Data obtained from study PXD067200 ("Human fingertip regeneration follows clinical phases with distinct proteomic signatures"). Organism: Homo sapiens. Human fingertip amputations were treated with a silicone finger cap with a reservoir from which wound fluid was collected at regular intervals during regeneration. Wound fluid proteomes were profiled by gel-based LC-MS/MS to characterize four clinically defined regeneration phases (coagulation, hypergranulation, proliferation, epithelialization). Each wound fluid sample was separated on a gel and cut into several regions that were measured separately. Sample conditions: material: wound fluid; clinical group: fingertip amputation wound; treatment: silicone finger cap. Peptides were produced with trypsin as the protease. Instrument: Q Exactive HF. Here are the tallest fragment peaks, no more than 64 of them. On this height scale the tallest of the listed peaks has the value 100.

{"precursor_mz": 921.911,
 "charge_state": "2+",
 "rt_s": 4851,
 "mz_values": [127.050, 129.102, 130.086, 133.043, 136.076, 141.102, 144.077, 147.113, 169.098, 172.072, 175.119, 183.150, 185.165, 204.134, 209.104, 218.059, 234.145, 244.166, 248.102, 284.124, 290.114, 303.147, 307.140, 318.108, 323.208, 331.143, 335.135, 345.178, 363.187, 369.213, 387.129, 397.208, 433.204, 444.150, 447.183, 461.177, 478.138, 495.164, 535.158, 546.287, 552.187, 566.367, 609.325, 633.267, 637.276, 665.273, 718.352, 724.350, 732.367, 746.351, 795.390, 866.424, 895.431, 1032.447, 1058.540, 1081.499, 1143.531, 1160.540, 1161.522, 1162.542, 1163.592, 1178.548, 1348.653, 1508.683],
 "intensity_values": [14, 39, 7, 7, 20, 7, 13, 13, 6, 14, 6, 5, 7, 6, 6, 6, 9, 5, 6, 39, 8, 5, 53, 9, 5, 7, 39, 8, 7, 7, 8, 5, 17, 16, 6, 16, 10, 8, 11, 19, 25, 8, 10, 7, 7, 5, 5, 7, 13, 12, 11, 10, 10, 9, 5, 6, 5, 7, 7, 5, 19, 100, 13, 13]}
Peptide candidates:
1. (+57.02)-NYC(+57.02)GLPGEYWLGNDK: fair, 75%
2. something else: speculative, 25%
Precursor neutral mass: 1841.807 Da
Ion assignments:
y1-H2O 129.102
y1-NH3 130.086
Imm-C(cam) 133.043
Imm-Y 136.076
a1 144.077
y1 147.113
b1 172.072
C(+57.02)G internal 218.059
PGE internal 284.124
a2 307.140
b2-NH3 318.108
C(+57.02)GL internal 331.143
b2 335.135
LPGE internal 397.208
y4 433.204
b3-NH3 478.138
b3 495.164
b4-NH3 535.158
y5 546.287
b4 552.187
PGEYW internal 633.267
a5 637.276
b5 665.273
y6 732.367
PGEYWL internal 746.351
y7 895.431
y9 1081.499
y10-H2O 1160.540
y10-NH3 1161.522
y10 1178.548
y12 1348.653
y13 1508.683